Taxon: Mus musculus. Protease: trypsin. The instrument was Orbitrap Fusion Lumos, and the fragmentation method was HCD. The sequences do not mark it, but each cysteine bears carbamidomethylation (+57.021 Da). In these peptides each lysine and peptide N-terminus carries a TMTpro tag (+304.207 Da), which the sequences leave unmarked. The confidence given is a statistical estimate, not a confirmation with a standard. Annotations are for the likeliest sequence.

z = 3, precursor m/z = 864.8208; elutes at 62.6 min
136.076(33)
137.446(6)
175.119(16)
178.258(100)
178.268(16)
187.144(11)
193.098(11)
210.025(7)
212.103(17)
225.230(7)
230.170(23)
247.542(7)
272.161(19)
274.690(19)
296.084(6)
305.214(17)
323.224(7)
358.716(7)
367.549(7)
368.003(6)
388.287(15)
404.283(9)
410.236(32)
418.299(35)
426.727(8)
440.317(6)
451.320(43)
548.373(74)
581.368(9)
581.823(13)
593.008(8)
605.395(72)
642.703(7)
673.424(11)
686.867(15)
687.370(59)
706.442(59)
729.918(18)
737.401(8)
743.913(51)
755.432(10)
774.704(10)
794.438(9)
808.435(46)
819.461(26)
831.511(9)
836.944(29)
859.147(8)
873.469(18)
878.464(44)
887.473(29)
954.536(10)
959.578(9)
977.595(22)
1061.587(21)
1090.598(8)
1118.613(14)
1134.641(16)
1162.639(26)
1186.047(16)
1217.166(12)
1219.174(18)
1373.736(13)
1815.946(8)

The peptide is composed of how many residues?
It has 19 residues.

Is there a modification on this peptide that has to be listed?
No, none to report.

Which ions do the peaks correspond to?
| m/z | ion |
|---|---|
| 548.37 | y2 |
| 605.40 | y3 |
| 687.37 | b10^2 |
| 706.44 | y4 |
| 743.91 | b11^2 |
| 808.44 | b12^2 |
| 878.46 | b14-H2O^2 |
| 451.32 | y1 |
| 410.24 | b5^2 |
| 887.47 | b14^2 |
| 836.94 | b13^2 |
| 1162.64 | b8 |
| 819.46 | b5 |
| 977.60 | y7 |
| 1061.59 | b7 |
| 274.69 | y2^2 |
| 272.16 | int(GTL) |
| 212.10 | int(PN) |
| 305.21 | tag ion |
| 1134.64 | a8 |
| 1373.74 | b10 |
| 581.82 | b8^2 |
| 959.58 | y7-H2O |
| 859.15 | parent-NH3^3 |

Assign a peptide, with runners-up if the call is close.
GSRVDIETPNLEGTLTGPK 99%

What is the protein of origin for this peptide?
AHNAK nucleoprotein (Ahnak, E9Q616), residues 544 to 562.